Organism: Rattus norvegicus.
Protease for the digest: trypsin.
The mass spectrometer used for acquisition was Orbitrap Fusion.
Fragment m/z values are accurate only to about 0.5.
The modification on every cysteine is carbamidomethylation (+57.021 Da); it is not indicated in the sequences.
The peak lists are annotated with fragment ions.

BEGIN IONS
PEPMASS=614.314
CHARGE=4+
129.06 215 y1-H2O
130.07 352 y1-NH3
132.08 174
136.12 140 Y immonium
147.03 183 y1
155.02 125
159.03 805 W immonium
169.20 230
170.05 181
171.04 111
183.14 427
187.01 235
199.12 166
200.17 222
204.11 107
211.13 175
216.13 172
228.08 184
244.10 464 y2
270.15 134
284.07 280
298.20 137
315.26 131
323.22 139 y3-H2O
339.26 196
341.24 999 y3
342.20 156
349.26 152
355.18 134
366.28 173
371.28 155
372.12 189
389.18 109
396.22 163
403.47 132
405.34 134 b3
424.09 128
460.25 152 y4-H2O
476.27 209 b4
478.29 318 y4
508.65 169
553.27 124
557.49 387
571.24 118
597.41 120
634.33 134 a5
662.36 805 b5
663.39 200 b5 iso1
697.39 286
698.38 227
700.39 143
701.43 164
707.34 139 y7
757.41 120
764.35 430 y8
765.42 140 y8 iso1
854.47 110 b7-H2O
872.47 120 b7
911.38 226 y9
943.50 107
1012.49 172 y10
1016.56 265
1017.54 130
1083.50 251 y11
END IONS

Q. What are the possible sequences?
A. KYIAWPLQGWQATFGGGDHPPK 99%

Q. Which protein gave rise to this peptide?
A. Glutathione S-transferase class-mu 26 kDa isozyme (P08515, Schistosoma japonicum), residues 197 to 218.

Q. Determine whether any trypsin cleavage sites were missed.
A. 1 left uncut: after K1.

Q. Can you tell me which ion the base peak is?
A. The signal at m/z 341.24 corresponds to y3, namely the last 3 residues (PPK), charge 1+.